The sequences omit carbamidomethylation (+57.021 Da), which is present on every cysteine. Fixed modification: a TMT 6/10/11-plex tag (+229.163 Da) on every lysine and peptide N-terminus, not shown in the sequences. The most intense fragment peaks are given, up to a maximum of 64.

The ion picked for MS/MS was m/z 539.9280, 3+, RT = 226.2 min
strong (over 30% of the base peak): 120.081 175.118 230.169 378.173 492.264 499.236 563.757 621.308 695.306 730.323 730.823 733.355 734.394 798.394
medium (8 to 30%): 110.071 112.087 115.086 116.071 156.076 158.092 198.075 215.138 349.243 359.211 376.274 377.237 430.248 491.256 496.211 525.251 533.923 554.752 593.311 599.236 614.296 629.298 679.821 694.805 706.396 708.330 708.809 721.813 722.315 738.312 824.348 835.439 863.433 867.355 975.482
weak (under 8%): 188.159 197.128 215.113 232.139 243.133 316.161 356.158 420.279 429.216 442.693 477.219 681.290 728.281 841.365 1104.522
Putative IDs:
1) FDELEGGGAGTTGR with a sodium ion in place of a proton (+21.982 Da) (unlocalised) (confidence 90%)
Species: Chlamydomonas reinhardtii
Assigned peaks:
112.09  imm. R-17
120.08  imm. F
158.09  y1-17
175.12  y1
215.11  y2-17
215.14  int. EL-28
230.17  tag ion
232.14  y2
243.13  int. EL
316.16  y3-17
349.24  a1
377.24  b1
442.69  y10(2+)
491.26  y5
492.26  b2
499.24  y11(2+)
533.92  p-18(3+)
554.75  y12-18(2+)
563.76  y12(2+)
593.31  a3
621.31  b3
706.40  a4
733.36  y9
734.39  b4
867.36  y10-17

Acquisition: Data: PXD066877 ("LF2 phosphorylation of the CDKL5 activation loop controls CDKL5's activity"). Sample source (organism): Chlamydomonas reinhardtii. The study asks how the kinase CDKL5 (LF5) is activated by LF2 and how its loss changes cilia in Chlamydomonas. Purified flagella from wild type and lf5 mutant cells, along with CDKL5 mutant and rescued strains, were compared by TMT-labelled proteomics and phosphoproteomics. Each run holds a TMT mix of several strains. Experimental condition: method: TMT 6-plex, Q Exactive Plus. Protein digestion was performed with trypsin. Fragmentation was done with HCD.